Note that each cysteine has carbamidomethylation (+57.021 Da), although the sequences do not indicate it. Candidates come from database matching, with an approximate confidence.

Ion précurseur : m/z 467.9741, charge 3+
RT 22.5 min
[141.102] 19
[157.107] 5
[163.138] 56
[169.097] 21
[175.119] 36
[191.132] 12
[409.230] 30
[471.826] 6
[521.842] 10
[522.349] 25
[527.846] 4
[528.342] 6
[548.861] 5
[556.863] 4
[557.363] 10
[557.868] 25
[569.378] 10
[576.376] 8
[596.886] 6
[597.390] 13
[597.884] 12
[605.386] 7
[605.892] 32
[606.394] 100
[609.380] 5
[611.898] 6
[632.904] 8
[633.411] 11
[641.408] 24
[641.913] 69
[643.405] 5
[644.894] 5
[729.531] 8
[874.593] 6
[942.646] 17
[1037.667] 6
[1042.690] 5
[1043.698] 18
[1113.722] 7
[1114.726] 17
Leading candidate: (me2+4)-SAPATGGVK(me2+4)K(me2+4)PHR (confidence 90%)
PTMs: a deuterated dimethyl label on the N-terminus, a deuterated dimethyl label on K9 and a deuterated dimethyl label on K10 | Calculated monoisotopic mass: 1400.9005 Da | Precursor error: -0.0 ppm | Explained intensity: 82% | Precursor neutral mass: 1400.900 Da | Residues the ladder does not order: G6-V8, P11-H12
Assigned peaks:
int AP-CO 141.102
y1-H2O 157.107
a2 163.138
int AP 169.097
y1 175.119
b2 191.132
y3 409.230
y8++ 471.826
y9++ 522.349
y10-H2O++ 548.861
y10++ 557.868
y4 569.378
y11-H2O++ 597.390
y11-NH3++ 597.884
b12-NH3++ 605.892
y11++ 606.394
y12-H2O++ 632.904
y12-H2O++ iso1 633.411
y12++ 641.913
y5 729.531
y8 942.646
y9 1043.698
y10 1114.726

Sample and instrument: Material from Mus musculus was analysed. The sample: strain: C57BL/6; material: primary cortical neurons (embryonic, 7 days in vitro); medium: neurobasal medium with B27; extract: N-terminal peptide enrichment (TAILS); fraction: fraction 2. Peptides were produced with trypsin as the protease. The peptide ions were fragmented by HCD; the mass spectrometer was LTQ Orbitrap.